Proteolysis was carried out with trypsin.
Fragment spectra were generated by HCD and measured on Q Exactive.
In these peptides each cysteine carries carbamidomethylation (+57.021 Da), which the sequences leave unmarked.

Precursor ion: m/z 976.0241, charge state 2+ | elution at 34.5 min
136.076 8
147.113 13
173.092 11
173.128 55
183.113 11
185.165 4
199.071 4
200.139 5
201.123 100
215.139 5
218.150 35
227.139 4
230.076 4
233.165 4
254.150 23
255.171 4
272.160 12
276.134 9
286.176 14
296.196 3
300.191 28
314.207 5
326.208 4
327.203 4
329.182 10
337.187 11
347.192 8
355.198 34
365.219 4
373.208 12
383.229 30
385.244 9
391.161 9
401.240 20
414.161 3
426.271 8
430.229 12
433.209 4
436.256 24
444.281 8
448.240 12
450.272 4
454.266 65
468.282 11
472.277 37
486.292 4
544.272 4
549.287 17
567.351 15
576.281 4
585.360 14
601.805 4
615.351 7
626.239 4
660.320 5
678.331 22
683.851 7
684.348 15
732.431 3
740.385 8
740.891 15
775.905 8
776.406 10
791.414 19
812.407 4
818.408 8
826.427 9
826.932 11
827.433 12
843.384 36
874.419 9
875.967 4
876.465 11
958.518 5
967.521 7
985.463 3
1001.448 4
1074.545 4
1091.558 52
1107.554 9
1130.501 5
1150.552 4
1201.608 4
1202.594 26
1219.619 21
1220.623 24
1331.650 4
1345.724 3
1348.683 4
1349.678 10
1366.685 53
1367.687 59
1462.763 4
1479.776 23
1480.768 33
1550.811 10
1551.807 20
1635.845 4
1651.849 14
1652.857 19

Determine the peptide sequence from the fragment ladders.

Neutral mass 1950.034 Da (precursor m/z 976.0241, 2+).

Start at 19.018 (water plus a proton) and follow the y series from the C-terminus:
y1 147.113: +128.095 = K
y2 218.150: +71.037 = A
y3 347.192: +129.042 = E
y4 448.240: +101.048 = T
y5 549.287: +101.047 = T
y6 678.331: +129.044 = E
y7 791.414: +113.083 = L/I
y? 1091.558: +300.144 = a gap, not read here
y? 1219.619: +128.061 = Q
y? 1366.685: +147.066 = F
y? 1479.776: +113.091 = L/I
y? 1550.811: +71.035 = A
y? 1651.849: +101.038 = T
The gap from the last y ion to the whole peptide (MH+) is 299.19, which corresponds to a gap, not read here

b series, read from the N-terminus, beginning at a proton (1.007):
b2 201.123: +200.116 = a gap (could be L/I + S, or T + V, in either order)
b3 300.191: +99.068 = V
b4 401.240: +101.049 = T
b5 472.277: +71.037 = A
b6 585.360: +113.083 = L/I
b7 732.431: +147.071 = F

Result: [gap 200.116]VTALFQ[gap 300.144]LETTEAK, incomplete where a mass is shown. Each L may be isoleucine.

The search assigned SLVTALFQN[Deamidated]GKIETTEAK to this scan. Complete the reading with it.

- SL: calculated 200.116, observed 200.116
- N[Deamidated]GK: calculated 300.143, observed 300.144
Calculated mass 1950.031 Da; observed 1950.034 Da.

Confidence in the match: near certain
Annotated peaks:
- y1, 147.113
- int(TA), 173.092
- a2, 173.128
- b2-H2O, 183.113
- y2-H2O, 200.139
- b2, 201.123
- y2, 218.150
- int(VTA-H2O), 254.150
- int(VTA), 272.160
- int(FQ), 276.134
- int(TAL), 286.176
- int(LVT-H2O), 296.196
- b3, 300.191
- int(LVT), 314.207
- y3-H2O, 329.182
- y3, 347.192
- b4-H2O, 383.229
- int(LVTA), 385.244
- int(FQN[Deamidated]), 391.161
- b4, 401.240
- y4-H2O, 430.229
- a5, 444.281
- y4, 448.240
- b5-H2O, 454.266
- b5, 472.277
- y5, 549.287
- b6-H2O, 567.351
- b6, 585.360
- y6-H2O, 660.320
- y6, 678.331
- y12(2+), 683.851
- b7, 732.431
- y13(2+), 740.385
- y14(2+), 775.905
- y14(2+) M+1, 776.406
- y7, 791.414
- y15(2+), 826.427
- y15(2+) M+1, 826.932
- y15(2+) M+2, 827.433
- y16(2+), 875.967
- y9-H2O, 958.518
- y10, 1091.558
- y11-H2O, 1201.608
- y11-NH3, 1202.594
- y11, 1219.619
- y11 M+1, 1220.623
- y12-H2O, 1348.683
- y12, 1366.685
- y12 M+1, 1367.687
- y13, 1479.776
- y13 M+1, 1480.768
- y14, 1550.811
- y15, 1651.849
- y15 M+1, 1652.857